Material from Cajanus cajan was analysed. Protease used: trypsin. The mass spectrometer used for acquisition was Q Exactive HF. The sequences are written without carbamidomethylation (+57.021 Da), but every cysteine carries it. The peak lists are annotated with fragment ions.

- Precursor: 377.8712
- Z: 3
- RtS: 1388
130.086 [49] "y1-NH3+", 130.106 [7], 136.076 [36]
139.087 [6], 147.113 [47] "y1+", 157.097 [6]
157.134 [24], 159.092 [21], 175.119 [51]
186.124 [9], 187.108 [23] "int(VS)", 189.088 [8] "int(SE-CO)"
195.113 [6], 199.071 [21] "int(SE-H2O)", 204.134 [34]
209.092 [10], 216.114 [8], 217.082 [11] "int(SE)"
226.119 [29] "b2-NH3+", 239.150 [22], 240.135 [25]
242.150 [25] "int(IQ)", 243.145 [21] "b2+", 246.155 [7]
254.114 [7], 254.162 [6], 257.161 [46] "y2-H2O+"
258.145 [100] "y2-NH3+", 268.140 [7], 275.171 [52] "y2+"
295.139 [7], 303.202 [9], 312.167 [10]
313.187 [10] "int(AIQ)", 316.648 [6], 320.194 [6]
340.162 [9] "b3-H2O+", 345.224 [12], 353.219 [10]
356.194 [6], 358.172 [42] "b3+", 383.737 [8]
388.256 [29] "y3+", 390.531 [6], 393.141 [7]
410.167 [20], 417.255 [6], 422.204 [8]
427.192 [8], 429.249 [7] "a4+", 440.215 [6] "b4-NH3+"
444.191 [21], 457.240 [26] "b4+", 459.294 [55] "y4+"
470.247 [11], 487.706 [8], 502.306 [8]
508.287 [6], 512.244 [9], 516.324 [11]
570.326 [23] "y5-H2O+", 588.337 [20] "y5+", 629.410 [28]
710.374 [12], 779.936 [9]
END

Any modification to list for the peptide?
No.

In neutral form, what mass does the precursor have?
The value is 1130.592 Da, the product of (m/z − 1.00728) and 3.

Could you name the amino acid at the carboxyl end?
Lysine (K)

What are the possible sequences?
NKDVSEAIQK (99%)